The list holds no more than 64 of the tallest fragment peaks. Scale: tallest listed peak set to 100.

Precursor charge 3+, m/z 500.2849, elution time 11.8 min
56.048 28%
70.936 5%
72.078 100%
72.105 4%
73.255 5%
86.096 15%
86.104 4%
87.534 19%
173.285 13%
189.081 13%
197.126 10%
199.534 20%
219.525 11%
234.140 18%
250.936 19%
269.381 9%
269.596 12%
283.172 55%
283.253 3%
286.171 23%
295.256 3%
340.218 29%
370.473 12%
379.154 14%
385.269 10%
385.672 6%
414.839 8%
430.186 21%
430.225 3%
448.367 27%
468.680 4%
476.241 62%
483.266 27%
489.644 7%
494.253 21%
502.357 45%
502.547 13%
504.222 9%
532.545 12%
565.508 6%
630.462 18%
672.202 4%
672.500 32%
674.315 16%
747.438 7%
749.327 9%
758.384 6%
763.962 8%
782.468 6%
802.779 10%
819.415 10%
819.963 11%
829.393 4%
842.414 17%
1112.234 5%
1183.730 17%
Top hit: unknown
Measured neutral mass: 1497.833 Da

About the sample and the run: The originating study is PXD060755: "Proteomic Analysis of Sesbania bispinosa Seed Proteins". Experimental condition: organism: Sesbania bispinosa; material: seed; extract: Tris-HCl buffer extract, ammonium sulfate precipitated, SDS-PAGE in-gel tryptic digest. The peptides result from digestion with trypsin. Instrument for these spectra: 6540 Q-TOF LC/MS.